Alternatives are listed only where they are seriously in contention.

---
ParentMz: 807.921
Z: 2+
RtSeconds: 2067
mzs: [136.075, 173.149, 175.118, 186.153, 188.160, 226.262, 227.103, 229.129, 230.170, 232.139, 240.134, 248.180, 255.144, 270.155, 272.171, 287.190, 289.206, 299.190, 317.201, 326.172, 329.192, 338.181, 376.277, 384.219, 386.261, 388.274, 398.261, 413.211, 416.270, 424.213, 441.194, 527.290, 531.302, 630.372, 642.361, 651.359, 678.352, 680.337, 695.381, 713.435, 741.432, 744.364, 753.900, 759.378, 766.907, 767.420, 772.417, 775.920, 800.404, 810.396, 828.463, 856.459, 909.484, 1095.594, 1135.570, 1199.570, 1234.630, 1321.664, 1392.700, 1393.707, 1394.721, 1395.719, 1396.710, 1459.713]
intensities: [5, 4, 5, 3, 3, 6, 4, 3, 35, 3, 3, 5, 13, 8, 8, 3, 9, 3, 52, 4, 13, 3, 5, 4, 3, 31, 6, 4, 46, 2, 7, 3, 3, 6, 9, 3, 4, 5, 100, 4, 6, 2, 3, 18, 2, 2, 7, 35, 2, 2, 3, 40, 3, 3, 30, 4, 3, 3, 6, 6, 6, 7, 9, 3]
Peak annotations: 175.118: y1 | 272.171: y2 | 759.378: y7 | 1199.570: y11 | 317.201: b1 | 416.270: b2 | 642.361: b4 | 741.432: b5 | 856.459: b6 | 1095.594: b9 | 255.144: y2-NH3 | 527.290: y5-CH4SO | 695.381: y7-CH4SO | 1135.570: y11-CH4SO | 398.261: b2-H2O | 289.206: a1 | 388.274: a2 | 713.435: a5 | 828.463: a6 | 775.920: precursor-CH4SO++ | 240.134: internal PAA | 326.172: internal VPE | 441.194: internal PEVD | 230.170: whole tag
Shortlist:
#1 (+229.16)-SVPEVDPAATM(+15.99)PR: firm, 99%
Elemental formula: C66[13C]4H116N17[15N]O23S
Calculated mass: 1613.8286 Da
Intensity explained: 74%
Source protein: TOM1-like protein 2 (TOM1L2, Q6ZVM7)
Organism: Homo sapiens
Observed mass: 1613.827 Da
Stretches of unproven order: P3-E4, P7-A9, T10-M11

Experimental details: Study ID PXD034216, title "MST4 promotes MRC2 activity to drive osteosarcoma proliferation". The sample analysed here came from Homo sapiens. Recorded for this sample: strain: SaOS-2; material: osteosarcoma cells; tmt mix: MST4 overexpression and empty vector control, three replicates each. Digestion enzyme: trypsin. Instrument: Orbitrap Fusion (fragmentation by HCD).